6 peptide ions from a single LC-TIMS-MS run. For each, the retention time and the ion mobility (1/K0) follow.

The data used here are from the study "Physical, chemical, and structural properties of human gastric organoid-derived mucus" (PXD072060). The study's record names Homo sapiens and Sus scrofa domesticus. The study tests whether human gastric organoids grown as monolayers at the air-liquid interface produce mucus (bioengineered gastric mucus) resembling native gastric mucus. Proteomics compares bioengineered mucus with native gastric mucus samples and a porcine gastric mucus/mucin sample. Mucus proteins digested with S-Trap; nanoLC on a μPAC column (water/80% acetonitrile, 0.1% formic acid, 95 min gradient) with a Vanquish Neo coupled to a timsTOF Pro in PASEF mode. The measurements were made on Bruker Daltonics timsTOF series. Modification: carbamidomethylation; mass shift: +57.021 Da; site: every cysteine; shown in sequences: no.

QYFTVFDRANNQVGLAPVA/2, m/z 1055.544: 51.6 min, 1/K0 1.129
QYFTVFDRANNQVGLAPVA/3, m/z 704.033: 51.6 min, 1/K0 0.840
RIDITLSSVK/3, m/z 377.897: 31.0 min, 1/K0 0.683
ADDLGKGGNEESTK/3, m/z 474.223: 4.9 min, 1/K0 0.751
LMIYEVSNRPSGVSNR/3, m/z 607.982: 31.1 min, 1/K0 0.788
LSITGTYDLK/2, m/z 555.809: 33.6 min, 1/K0 0.881